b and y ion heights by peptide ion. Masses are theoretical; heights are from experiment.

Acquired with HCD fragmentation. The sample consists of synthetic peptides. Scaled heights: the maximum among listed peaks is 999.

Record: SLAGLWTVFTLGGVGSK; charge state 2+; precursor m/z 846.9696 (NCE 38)
147.113 330 y(1)
201.123 999 b(2)
234.145 99 y(2)
272.160 324 b(3)
291.166 491 y(3)
329.182 571 b(4)
390.235 256 y(4)
447.256 431 y(5)
504.278 878 y(6)
617.362 288 y(7)
718.409 367 y(8)
865.478 463 y(9)
964.546 250 y(10)
1065.594 251 y(11)
1251.673 98 y(12)

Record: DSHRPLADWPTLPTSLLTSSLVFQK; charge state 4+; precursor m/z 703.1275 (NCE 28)
147.113 136 y(1)
275.171 161 y(2)
422.240 331 y(3)
446.717 141 b(8)^2+
521.308 229 y(4)
539.757 149 b(9)^2+
588.283 145 b(10)^2+
638.807 320 b(11)^2+
695.349 907 b(12)^2+
721.424 305 y(6)
794.399 206 b(14)^2+
808.456 694 y(7)
837.915 300 b(15)^2+
894.457 499 b(16)^2+
909.504 999 y(8)
950.999 313 b(17)^2+
1022.588 319 y(9)
1078.506 232 b(9)
1389.691 154 b(12)

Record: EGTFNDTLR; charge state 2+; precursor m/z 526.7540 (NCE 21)
175.119 241 y(1)
187.071 70 b(2)
288.119 108 b(3)
288.203 177 y(2)
309.664 6 y(5)^2+
383.198 228 y(6)^2+
389.251 285 y(3)
433.722 266 y(7)^2+
435.187 18 b(4)
462.233 49 y(8)^2+
504.278 769 y(4)
549.230 12 b(5)
618.321 999 y(5)
664.257 16 b(6)
765.389 335 y(6)
866.437 95 y(7)
878.389 5 b(8)
923.458 37 y(8)

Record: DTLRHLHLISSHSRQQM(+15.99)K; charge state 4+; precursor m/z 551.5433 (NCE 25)
147.113 416 y(1)
217.082 584 b(2)
437.238 658 b(7)^2+
489.921 316 y(12)^3+
493.780 680 b(8)^2+
527.616 223 y(13)^3+
552.764 237 y(9)^2+
609.306 956 y(10)^2+
623.326 192 b(5)
637.342 144 b(16)^3+
637.354 144 b(11)^2+
663.030 227 y(16)^3+
665.848 999 y(11)^2+
686.353 244 b(17)^3+
706.366 144 y(5)
734.378 290 y(12)^2+
736.410 256 b(6)